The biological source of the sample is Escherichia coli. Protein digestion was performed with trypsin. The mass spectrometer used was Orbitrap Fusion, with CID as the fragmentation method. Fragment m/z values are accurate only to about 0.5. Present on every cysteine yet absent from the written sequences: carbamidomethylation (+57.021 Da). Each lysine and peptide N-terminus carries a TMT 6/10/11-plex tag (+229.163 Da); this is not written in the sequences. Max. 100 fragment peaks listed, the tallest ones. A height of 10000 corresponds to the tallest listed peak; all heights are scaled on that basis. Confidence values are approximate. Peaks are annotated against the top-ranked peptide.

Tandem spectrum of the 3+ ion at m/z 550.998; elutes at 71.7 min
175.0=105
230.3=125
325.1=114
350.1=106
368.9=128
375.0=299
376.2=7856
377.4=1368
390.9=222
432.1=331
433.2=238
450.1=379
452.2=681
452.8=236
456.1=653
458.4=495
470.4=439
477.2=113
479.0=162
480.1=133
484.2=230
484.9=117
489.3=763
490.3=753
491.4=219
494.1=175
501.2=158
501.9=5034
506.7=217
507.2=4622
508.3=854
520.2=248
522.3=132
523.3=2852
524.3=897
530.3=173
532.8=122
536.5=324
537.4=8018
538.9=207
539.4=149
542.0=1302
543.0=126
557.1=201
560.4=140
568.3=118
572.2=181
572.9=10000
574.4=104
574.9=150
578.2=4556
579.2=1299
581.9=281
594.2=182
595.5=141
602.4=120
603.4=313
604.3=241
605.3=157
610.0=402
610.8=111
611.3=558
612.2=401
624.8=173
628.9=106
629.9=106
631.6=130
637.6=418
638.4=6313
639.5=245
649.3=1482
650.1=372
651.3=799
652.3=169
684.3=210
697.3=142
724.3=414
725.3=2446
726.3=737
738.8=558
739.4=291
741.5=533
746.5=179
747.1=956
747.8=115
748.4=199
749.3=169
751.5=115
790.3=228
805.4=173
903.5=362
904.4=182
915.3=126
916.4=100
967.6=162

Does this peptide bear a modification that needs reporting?
No modifications to list.

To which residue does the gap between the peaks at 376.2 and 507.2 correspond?
The step is 131.0; methionine (M) has residue mass 131.0 and matches it.

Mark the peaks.
376.2  y1
377.4  y1 iso1
452.2  b7^2
489.3  y2-H2O
501.9  b8^2
507.2  y2
508.3  y2 iso1
537.4  b9^2
572.9  b10^2
578.2  y3
579.2  y3 iso1
638.4  b11^2
649.3  y4
650.1  y4 iso1
790.3  b6
903.5  b7
904.4  b7 iso1

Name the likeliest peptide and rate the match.
AVTGTMLVAAMK, 99%

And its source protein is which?
Argininosuccinate synthase (argG, Q8X9M0), residues 108 to 119.

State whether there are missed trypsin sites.
Missed cleavages: none.